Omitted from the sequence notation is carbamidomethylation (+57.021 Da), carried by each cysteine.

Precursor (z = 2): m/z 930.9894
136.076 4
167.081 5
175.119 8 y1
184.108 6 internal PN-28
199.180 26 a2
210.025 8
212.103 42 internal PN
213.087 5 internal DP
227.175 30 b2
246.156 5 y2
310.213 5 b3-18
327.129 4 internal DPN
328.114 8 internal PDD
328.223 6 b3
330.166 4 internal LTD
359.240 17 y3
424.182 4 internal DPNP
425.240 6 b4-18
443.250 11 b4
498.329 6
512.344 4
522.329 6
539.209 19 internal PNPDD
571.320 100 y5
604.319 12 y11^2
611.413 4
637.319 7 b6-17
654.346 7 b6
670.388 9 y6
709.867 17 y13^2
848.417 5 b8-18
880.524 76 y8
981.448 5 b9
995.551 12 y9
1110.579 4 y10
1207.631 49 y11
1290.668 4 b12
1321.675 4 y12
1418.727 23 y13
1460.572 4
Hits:
- LLTDPNPDDPLVPDIAR	confident
Modifications: none; Theoretical neutral mass: 1859.9629 Da; Mass error: +0.7 ppm; Explained intensity: 93%; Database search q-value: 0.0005; Protein match: UBC core domain-containing protein (PLOB_00025400, A0ABN8MV54); Location: 109-125; Species: Porites lobata; Residues the ladder does not order: P10-L11, P13-D14

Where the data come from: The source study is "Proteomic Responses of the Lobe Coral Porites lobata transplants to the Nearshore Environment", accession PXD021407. Source species: Porites lobata. Recorded for this sample: material: coral fragment; extract: host S9 post-mitochondrial protein fraction, tryptic digest. Digestion protease: trypsin. The fragmentation method was HCD, and the measurements were made on Q Exactive.